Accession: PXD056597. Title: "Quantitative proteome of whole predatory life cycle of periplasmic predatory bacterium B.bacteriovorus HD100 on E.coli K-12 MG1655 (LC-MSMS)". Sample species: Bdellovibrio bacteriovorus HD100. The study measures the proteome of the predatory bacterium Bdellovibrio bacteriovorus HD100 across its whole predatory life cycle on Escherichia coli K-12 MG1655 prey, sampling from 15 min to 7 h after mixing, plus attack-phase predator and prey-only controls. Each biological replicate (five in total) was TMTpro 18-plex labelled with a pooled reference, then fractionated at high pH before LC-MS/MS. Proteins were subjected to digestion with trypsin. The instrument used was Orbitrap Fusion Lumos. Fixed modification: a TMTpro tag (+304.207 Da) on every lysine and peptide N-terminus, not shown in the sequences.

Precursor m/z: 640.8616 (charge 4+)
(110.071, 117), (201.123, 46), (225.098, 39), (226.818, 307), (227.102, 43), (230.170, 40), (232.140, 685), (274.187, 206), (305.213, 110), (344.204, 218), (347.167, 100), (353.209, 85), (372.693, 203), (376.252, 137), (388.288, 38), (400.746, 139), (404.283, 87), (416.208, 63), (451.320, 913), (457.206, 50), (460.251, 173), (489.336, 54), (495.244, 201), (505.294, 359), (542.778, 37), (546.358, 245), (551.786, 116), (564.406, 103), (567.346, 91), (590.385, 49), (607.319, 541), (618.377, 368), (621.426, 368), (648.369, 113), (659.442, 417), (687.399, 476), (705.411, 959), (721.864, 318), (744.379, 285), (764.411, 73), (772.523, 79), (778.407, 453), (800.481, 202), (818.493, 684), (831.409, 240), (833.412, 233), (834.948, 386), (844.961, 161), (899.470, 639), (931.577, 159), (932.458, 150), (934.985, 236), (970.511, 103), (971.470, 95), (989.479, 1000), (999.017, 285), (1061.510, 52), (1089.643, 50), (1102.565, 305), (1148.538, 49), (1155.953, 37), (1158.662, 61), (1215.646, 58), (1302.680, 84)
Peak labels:
ion	m/z
y1	451.320
y2	564.406
y3	621.426
b1	404.283
b2	567.346
b10++	721.864
b11++	778.407
b12++	834.948
b13++	899.470
b14++	934.985
b15++	970.511
b16++	999.017
whole tag	305.213
Sequence: VYYGDASRPEILEAAGIK 0.99
PTMs: only the fixed ones; Elemental formula: C104[13C]14H188N24[15N]4O34; Monoisotopic mass: 2559.4194 Da; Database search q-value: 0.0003; Organism: Bdellovibrio bacteriovorus
Probable second peptide in the scan: AELSLIGTSHFIDGR (3+), giving y2 232.140, y3 347.167, y4 460.251, b2 505.294, y5 607.319, b3 618.377, b4 705.411, y6 744.379, b5 818.493, y7 831.409, b6 931.577, y8 932.458, y9 989.479, b8 1089.643, y10 1102.565, y11 1215.646, y12 1302.680